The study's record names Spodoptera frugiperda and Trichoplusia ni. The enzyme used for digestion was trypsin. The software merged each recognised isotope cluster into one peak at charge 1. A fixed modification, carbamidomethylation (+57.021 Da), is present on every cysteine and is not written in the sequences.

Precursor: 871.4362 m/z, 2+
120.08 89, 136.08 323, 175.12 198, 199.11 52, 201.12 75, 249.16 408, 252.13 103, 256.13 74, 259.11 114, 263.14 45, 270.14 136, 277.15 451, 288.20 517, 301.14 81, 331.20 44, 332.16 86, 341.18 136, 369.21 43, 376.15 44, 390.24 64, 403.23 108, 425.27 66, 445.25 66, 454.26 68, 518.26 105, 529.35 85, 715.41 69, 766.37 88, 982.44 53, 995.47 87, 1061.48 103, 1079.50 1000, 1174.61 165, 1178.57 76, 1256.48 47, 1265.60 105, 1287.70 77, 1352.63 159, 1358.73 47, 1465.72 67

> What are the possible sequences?
YLLSSVPTTFDDDLR
Assignment confidence: 0.99

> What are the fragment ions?
175.12 -> y1 | 288.20 -> y2 | 403.23 -> y3 | 518.26 -> y4 | 982.44 -> y8 | 1079.50 -> y9 | 1178.57 -> y10 | 1265.60 -> y11 | 1352.63 -> y12 | 1465.72 -> y13 | 277.15 -> b2 | 390.24 -> b3 | 1061.48 -> y9-H2O | 249.16 -> a2 | 199.11 -> internal-PT | 201.12 -> internal-LS | 120.08 -> Imm-F | 136.08 -> Imm-Y

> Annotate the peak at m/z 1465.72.
The identity of the m/z 1465.72 peak is y13: the last 13 residues (LSSVPTTFDDDLR), charge 1+.